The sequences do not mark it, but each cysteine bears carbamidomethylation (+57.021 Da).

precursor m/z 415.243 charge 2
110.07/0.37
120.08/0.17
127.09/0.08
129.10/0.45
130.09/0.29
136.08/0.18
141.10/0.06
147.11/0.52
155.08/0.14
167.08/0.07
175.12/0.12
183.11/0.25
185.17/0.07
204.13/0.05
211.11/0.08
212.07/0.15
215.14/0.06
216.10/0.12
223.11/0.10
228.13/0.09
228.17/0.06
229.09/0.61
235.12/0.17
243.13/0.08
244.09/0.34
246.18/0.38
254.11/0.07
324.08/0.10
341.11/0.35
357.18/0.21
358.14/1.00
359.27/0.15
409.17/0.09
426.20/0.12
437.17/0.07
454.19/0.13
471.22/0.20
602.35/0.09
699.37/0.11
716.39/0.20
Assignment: INNEIVK (very high)
Elemental formula: C36H64N10O12; Calculated mass: 828.4705 Da; Share of listed intensity explained: 50%; Backbone bonds with an ion: 5 of 6; Protein match: Alpha-2-macroglobulin family protein (HMPREF0397_0223, D5RAI8); Observed mass: 828.471 Da
Fragment assignments:
110.07/0.37 <unknown>
120.08/0.17 <unknown>
127.09/0.08 <unknown>
129.10/0.45 <y1-H2O>
130.09/0.29 <y1-NH3>
136.08/0.18 <unknown>
141.10/0.06 <unknown>
147.11/0.52 <y1>
155.08/0.14 <unknown>
167.08/0.07 <unknown>
175.12/0.12 <unknown>
183.11/0.25 <unknown>
185.17/0.07 <unknown>
204.13/0.05 <unknown>
211.11/0.08 <b2-NH3>
212.07/0.15 <unknown>
215.14/0.06 <unknown>
216.10/0.12 <unknown>
223.11/0.10 <unknown>
228.13/0.09 <b2>
228.17/0.06 <y2-H2O>
229.09/0.61 <unknown>
235.12/0.17 <unknown>
243.13/0.08 <unknown>
244.09/0.34 <unknown>
246.18/0.38 <y2>
254.11/0.07 <unknown>
324.08/0.10 <unknown>
341.11/0.35 <unknown>
357.18/0.21 <internal-NEI>
358.14/1.00 <internal-NNE>
359.27/0.15 <y3>
409.17/0.09 <unknown>
426.20/0.12 <unknown>
437.17/0.07 <unknown>
454.19/0.13 <b4-NH3>
471.22/0.20 <b4>
602.35/0.09 <y5>
699.37/0.11 <y6-NH3>
716.39/0.20 <y6>

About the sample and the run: The sample was taken from Fusobacterium nucleatum subsp. nucleatum ATCC 23726. The study maps transcript 5' and 3' ends in Fusobacterium nucleatum and characterises FoxJ, a sigma E-dependent small RNA. Proteomics compared cells overexpressing FoxJ from a plasmid with empty-plasmid controls, by analysis of an excised SDS gel band and by label-free total proteome analysis. The sample: strain: ATCC 23726; material: cells; genome: NZ_CP028109.1. Proteolytic enzyme: trypsin. The mass spectrometer used was Orbitrap Fusion, with HCD as the fragmentation method.